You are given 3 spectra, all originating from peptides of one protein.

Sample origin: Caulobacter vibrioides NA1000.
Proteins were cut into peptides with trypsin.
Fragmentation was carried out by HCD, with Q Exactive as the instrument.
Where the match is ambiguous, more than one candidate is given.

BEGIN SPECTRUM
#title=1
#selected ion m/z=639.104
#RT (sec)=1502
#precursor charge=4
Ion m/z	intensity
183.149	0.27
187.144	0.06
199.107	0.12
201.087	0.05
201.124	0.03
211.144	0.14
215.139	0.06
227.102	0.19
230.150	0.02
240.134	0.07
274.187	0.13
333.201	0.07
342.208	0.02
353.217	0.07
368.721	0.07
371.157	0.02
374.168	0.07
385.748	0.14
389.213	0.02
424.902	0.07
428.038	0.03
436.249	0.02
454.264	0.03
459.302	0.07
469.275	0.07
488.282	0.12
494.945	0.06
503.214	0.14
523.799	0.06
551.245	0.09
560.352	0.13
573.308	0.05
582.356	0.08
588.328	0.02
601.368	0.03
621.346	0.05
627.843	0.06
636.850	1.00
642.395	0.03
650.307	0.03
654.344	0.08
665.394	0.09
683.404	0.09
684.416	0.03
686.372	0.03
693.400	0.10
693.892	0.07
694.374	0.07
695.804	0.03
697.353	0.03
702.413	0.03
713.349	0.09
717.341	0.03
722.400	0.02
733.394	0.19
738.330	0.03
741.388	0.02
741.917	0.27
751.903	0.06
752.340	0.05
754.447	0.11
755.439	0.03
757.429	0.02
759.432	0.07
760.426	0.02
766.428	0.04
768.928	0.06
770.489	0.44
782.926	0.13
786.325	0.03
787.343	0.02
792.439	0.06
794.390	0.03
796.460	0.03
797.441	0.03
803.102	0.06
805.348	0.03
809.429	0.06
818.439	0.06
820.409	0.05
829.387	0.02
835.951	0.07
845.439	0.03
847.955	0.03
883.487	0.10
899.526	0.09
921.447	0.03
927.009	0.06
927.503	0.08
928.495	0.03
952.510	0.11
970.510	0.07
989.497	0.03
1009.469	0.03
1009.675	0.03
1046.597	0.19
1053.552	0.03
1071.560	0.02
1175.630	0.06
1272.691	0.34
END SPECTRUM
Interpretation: KTPAALTAESTPLPEFEPLTGVRK
Estimated confidence: 0.99
Identified fragments: 459.30 is y4, 560.35 is y5, 770.49 is y7, 385.75 is y7++, 899.53 is y8, 1046.60 is y9, 523.80 is y9++, 1175.63 is y10, 588.33 is y10++, 1272.69 is y11, 636.85 is y11++, 424.90 is y11+++, 693.40 is y12++, 741.92 is y13++, 494.95 is y13+++, 792.44 is y14++, 835.95 is y15++, 230.15 is b2, 469.28 is b5, 582.36 is b6, 683.40 is b7, 342.21 is b7++, 754.45 is b8, 883.49 is b9, 970.51 is b10, 1071.56 is b11, 803.10 is b23+++, 627.84 is y11-H2O++, 733.39 is y13-NH3++, 927.01 is y17-H2O++, 927.50 is y17-NH3++, 665.39 is b7-H2O, 333.20 is b7-H2O++, 368.72 is b8-H2O++, 952.51 is b10-H2O, 1053.55 is b11-H2O, 183.15 is PL-CO internal, 187.14 is LT-CO internal, 199.11 is TP internal, 201.09 is AE internal, 211.14 is PL internal, 215.14 is LT internal, 227.10 is PE internal, 240.13 is PAA internal, 353.22 is PAAL internal, 374.17 is PEF internal, 454.26 is PAALT internal, 503.21 is PEFE internal, 713.35 is PLPEFE internal

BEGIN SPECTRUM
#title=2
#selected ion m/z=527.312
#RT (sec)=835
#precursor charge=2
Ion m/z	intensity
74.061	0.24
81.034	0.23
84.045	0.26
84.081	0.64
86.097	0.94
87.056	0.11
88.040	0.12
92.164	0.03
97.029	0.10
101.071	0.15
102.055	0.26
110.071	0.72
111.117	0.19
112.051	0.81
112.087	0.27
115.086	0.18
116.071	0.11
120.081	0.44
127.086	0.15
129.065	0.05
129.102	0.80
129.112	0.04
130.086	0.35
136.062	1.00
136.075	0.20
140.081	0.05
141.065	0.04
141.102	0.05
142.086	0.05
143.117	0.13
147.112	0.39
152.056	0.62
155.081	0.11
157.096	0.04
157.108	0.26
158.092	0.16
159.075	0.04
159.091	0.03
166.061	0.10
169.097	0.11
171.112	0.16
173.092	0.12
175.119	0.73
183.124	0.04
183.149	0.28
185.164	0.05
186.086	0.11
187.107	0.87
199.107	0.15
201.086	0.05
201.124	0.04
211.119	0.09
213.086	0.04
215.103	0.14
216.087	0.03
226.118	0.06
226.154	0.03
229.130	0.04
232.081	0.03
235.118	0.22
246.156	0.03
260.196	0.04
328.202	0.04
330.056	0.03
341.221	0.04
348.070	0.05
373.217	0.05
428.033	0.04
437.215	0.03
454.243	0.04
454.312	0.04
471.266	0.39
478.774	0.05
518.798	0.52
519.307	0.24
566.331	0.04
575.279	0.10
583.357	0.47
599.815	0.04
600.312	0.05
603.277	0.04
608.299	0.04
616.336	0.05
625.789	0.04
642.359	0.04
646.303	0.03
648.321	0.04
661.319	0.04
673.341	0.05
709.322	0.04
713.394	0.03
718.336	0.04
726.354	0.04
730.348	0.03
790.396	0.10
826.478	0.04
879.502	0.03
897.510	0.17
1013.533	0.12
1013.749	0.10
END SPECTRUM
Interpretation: RALIEPQAR
Estimated confidence: 0.99
Identified fragments: 175.12 is y1, 246.16 is y2, 471.27 is y4, 600.31 is y5, 713.39 is y6, 826.48 is y7, 897.51 is y8, 454.31 is b4, 583.36 is b5, 879.50 is b8, 157.11 is y1-H2O, 158.09 is y1-NH3, 229.13 is y2-NH3, 454.24 is y4-NH3, 211.12 is b2-NH3, 566.33 is b5-NH3, 129.11 is a1, 518.80 is parent-NH3++, 84.05 is immonium E-H2O, 86.10 is immonium L/I, 101.07 is immonium Q, 102.06 is immonium E, 112.09 is immonium R-NH3

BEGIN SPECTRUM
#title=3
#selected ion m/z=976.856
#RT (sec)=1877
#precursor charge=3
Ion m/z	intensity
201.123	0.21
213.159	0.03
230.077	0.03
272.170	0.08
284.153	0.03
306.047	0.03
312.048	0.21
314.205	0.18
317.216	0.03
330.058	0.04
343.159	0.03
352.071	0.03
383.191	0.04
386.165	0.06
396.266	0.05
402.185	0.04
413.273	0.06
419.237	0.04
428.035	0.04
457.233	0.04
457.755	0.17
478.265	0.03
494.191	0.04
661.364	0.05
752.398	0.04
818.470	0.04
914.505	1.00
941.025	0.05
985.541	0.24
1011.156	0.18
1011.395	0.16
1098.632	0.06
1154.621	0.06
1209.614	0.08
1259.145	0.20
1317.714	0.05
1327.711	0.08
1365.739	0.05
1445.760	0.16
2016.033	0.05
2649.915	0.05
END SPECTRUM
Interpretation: TVIVVDELERYQGVNDLAPGVEIFPR
Estimated confidence: 0.99
Identified fragments: 272.17 is y2, 419.24 is y3, 661.36 is y5, 914.51 is y8, 457.76 is y8++, 985.54 is y9, 1098.63 is y10, 201.12 is b2, 314.21 is b3, 413.27 is b4, 1154.62 is b10, 1317.71 is b11, 1445.76 is b12, 213.16 is VI internal, 230.08 is ND internal, 343.16 is NDL internal, 383.19 is PGVE internal, 386.17 is GVND internal

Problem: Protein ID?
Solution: 2-oxoacid ferredoxin oxidoreductase Vor (vor, A0A0H3CCR2).

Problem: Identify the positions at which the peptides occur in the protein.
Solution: RALIEPQAR (346-354), TVIVVDELERYQGVNDLAPGVEIFPR (561-586), KTPAALTAESTPLPEFEPLTGVRK (698-721).

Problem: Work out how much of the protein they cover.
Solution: Covered: 59 of 1146 residues = 5%.